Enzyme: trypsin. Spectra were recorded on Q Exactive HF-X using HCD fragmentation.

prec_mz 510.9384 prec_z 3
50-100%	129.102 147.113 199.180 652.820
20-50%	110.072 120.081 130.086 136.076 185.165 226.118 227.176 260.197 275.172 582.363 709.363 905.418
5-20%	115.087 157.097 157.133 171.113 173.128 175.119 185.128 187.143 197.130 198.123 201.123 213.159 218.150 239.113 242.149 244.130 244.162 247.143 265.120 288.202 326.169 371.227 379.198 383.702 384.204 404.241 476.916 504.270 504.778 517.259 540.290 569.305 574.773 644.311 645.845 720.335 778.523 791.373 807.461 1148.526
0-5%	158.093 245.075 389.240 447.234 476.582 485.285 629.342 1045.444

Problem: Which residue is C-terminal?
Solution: Lysine (K).

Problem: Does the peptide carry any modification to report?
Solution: No, none.

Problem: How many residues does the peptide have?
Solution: The peptide is 14 residues long.

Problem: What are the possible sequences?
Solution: ILGVDKNASEDEIK, 99%

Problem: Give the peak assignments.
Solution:
ion	m/z
y1-18	129.102
y1-17	130.086
y1	147.113
a2	199.180
b2	227.176
y2	260.197
y3-18	371.227
y3	389.240
y4	504.270
y9^2+	517.259
y10^2+	574.773
y12-17^2+	644.311
y12^2+	652.820
y13^2+	709.363
y6	720.335
y7	791.373
y8	905.418
y10	1148.526

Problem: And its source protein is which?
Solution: DnaJ homolog subfamily C member 7 (DNAJC7, Q99615), residues 385 to 398.

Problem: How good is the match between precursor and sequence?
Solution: Taking 510.9385 as the calculated m/z, the error equals -0.2 ppm.

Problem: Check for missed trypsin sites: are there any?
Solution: Missed cleavage count: 1; located after K6.